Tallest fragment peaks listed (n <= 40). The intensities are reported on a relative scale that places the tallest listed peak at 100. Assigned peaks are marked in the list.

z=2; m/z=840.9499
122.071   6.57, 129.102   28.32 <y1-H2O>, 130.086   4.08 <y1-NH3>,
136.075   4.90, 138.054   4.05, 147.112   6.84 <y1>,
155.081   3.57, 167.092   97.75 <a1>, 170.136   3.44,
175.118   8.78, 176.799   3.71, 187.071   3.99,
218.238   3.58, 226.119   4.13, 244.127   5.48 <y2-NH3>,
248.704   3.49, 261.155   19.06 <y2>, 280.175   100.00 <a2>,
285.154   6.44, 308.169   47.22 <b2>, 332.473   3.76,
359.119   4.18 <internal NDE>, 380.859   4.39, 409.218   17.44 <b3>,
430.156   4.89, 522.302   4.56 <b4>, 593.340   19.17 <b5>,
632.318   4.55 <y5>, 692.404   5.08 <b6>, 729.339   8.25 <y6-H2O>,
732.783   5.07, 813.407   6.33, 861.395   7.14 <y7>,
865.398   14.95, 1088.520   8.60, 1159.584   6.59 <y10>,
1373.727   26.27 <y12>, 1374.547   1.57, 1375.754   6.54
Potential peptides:
  H(cam)ITLAVKNDEELNK [tentative]
  (cam)-HITLAVKNDEELNK [doubtful]

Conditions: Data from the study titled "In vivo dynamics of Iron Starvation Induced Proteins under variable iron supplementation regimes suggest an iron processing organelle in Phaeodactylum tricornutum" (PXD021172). This sample is of Phaeodactylum tricornutum origin. Experimental condition: material: cells. Enzyme used for proteolysis: trypsin. The mass spectrometer was Q Exactive Plus.